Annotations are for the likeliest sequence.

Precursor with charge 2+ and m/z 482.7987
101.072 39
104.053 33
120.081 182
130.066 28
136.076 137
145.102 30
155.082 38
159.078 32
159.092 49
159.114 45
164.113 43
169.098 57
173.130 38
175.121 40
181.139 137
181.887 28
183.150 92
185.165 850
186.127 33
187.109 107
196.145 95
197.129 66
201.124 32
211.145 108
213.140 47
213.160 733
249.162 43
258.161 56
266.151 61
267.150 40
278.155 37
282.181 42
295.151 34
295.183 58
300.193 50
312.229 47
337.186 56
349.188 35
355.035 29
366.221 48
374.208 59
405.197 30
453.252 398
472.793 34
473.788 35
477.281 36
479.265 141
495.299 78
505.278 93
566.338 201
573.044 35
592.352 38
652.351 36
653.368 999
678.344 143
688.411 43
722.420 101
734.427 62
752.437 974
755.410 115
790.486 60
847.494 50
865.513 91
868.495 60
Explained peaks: 181.139 (y1 +R(+6.02)), 295.183 (y3 +GG), 366.221 (y4 +A), 453.252 (y5 +S), 566.338 (y6 +L), 653.368 (y7 +S), 752.437 (y8 +V), 213.160 (b2 +VL), 312.229 (b3 +V), 164.113 (y1-NH3), 278.155 (y3-NH3), 734.427 (y8-H2O), 185.165 (a2), 159.078 (int SA), 159.114 (int VS-CO), 169.098 (int VS-H2O), 173.130 (int SL-CO), 187.109 (int VS), 201.124 (int SL), 282.181 (int LVS-H2O), 300.193 (int LVS)
Peptide: VLVSLSAGGR(+6.02)
Reliability: 0.99
Calculated mass: 963.5809 Da; Bonds covered: 7 of 9; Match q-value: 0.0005; Protein: Annexin A4 (ANXA4, P09525); Location: 151-160; Observed mass: 963.583 Da; Order taken from the database: V1-L2

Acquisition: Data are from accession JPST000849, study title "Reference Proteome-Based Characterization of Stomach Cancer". organism=Homo sapiens. Experimental condition: strain: MKN-74; material: cells; health: stomach cancer; fraction: fraction 7. The protein sample was treated with trypsin for digestion. Instrument used: Q Exactive. Fragmentation used: HCD.